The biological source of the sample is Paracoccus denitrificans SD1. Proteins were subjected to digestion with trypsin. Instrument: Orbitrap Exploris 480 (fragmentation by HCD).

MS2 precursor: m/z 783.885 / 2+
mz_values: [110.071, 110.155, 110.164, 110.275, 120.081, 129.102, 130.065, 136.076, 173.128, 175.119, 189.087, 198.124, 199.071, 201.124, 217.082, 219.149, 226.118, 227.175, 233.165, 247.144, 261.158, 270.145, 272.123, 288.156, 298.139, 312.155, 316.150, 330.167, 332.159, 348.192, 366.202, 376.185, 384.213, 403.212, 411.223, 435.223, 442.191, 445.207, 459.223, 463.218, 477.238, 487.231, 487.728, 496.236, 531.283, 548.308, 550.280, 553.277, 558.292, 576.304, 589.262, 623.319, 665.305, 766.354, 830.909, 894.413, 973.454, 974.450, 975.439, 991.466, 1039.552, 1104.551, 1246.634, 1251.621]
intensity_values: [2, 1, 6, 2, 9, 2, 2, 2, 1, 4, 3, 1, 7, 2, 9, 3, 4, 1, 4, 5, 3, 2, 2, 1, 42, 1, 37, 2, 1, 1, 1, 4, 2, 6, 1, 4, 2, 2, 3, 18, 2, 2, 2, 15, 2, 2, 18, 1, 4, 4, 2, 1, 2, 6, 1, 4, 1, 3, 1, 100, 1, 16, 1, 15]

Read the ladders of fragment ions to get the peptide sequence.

For the precursor at m/z 783.885 in charge state 2+, the neutral mass is 1565.755 Da.

y ions: C-terminus first, starting mass water plus a proton (19.018):
y1 175.119: +156.101 = R
y3 403.212: +228.093 = tentatively D + L/I, or E + V, or M + P, or N + N, order unknown
y4 550.280: +147.068 = F
y5 665.305: +115.025 = D
y6 766.354: +101.049 = T
y7 894.413: +128.059 = Q
y8 991.466: +97.053 = P
y9 1104.551: +113.085 = L/I
y10 1251.621: +147.070 = F
Difference between MH+ and the last y ion: 315.14 = tentatively E + W, order unknown

Here is the b series, read from the N-terminus and starting from a proton (1.007):
b2 217.082: +216.075 = tentatively C + L/I, or D + T, or E + S, order unknown
b3 316.150: +99.068 = V
b4 463.218: +147.068 = F
b5 576.304: +113.086 = L/I

Reading, N- to C-terminus: <gap 216.075>VFLPQTDF<gap 228.093>R (unresolved stretches are given as masses). Read L as L or I.

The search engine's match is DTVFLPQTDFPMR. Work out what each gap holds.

DT weighs 216.075, for the gap of 216.075.
PM weighs 228.093, for the gap of 228.093.
Peptide mass: 1565.755 Da (calculated).

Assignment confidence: firm
Matched peaks: 991.466 y8 | 298.139 b3-18 | 316.150 b3 | 550.280 y4 | 463.218 b4 | 1104.551 y9 | 1251.621 y10 | 496.236 y8(2+) | 217.082 b2 | 120.081 immonium F | 199.071 b2-18 | 403.212 y3 | 766.354 y6 | 247.144 int(VF) | 435.223 a4 | 226.118 int(PQ) | 233.165 int(FL-28) | 175.119 y1 | 894.413 y7 | 558.292 b5-18 | 576.304 b5 | 219.149 int(VF-28) | 189.087 a2 | 261.158 int(FL) | 487.728 y8-17(2+) | 442.191 int(PQTD) | 487.231 y8-18(2+) | 201.124 int(TV) | 665.305 y5 | 548.308 a5 | 445.207 b4-18 | 589.262 int(PQTDF) | 973.454 y8-18 | 173.128 int(TV-28) | 288.156 a3 | 198.124 int(PQ-28) | 348.192 int(TVF)